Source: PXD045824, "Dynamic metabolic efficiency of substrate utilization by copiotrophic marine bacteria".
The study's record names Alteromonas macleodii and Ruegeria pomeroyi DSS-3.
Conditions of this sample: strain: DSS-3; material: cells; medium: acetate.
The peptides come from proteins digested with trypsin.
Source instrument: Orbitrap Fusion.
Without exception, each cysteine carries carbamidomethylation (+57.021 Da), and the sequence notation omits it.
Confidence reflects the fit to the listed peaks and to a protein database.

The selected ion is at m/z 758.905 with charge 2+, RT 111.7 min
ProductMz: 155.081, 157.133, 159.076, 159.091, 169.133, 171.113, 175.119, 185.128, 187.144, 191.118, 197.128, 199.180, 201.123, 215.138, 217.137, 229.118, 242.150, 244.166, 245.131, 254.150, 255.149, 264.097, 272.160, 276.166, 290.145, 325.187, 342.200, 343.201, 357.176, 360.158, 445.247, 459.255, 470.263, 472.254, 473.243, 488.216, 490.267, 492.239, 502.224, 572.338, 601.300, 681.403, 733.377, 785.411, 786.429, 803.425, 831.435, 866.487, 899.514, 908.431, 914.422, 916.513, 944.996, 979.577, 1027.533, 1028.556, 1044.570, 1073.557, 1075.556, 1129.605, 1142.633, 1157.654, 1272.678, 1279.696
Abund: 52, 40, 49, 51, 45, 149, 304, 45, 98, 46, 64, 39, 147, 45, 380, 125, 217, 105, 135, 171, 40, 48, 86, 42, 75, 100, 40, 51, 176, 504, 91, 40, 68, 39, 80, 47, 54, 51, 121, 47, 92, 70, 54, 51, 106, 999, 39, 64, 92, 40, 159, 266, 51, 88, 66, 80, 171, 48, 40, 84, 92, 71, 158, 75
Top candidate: MIDLQIPTLTTDR [firm, 99%]
Intensity explained: 62%
Cleavages seen: 8 of 12
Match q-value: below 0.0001
Order taken from the database: M1-I2, P7-L9
Fragment annotation: 175.119 is y1+, 187.144 is int TL-CO, 197.128 is int TL-H2O, 201.123 is int ID-CO, 215.138 is int TL, 217.137 is a2+, 229.118 is int ID, 242.150 is int LQ, 245.131 is b2+, 290.145 is y2+, 342.200 is int IDL, 357.176 is int DLQ, 360.158 is b3+, 445.247 is a4+, 470.263 is int IDLQ, 473.243 is b4+, 492.239 is y4+, 601.300 is b5+, 785.411 is y7-H2O+, 803.425 is y7+, 916.513 is y8+, 1027.533 is y9-NH3+, 1044.570 is y9+, 1157.654 is y10+, 1272.678 is y11+